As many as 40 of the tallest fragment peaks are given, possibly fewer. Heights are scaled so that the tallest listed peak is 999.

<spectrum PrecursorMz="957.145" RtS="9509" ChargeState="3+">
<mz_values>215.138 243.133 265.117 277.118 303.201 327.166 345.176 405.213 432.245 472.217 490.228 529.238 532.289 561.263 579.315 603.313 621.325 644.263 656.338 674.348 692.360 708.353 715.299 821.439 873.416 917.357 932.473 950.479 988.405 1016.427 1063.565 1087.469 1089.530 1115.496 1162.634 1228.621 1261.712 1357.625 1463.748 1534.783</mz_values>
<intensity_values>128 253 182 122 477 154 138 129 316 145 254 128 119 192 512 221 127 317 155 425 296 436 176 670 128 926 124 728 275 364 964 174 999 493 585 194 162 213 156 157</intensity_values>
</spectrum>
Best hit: GSVTYIAPPGNYDASDVVLELEFEGVK
Match probability: 0.99
Other contenders: none
Elemental formula: C130H197N29O44
Backbone bonds with an ion: 14 of 26
From protein: V-type proton ATPase catalytic subunit A (Atp6v1a, P50516)
Position in protein: 174-200
Observed mass: 2868.413 Da
Order not fixed by the main ion series: G1-T4, Y5-I6, P8-D13, S15-D16, G25-K27
Identified fragments: 215.138 = internal LE-CO, 243.133 = internal LE, 265.117 = internal TY, 277.118 = internal EF, 303.201 = y3, 327.166 = b4-H2O, 345.176 = b4, 432.245 = y4, 490.228 = b5-H2O, 529.238 = internal PPGNY, 532.289 = y9++, 579.315 = y5, 603.313 = b6-H2O, 621.325 = b6, 644.263 = internal PPGNYD, 674.348 = b7-H2O, 692.360 = b7, 708.353 = y6, 821.439 = y7, 932.473 = y8-H2O, 950.479 = y8, 1063.565 = y9, 1089.530 = y20++, 1162.634 = y10, 1261.712 = y11, 1463.748 = y13, 1534.783 = y14

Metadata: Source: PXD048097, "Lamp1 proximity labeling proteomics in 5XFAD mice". The sample was sourced from Mus musculus. Sample conditions: treatment: proximity labeling with Lamp1 bait. The peptides come from proteins digested with trypsin. Precursors were fragmented using HCD; instrument: Q Exactive.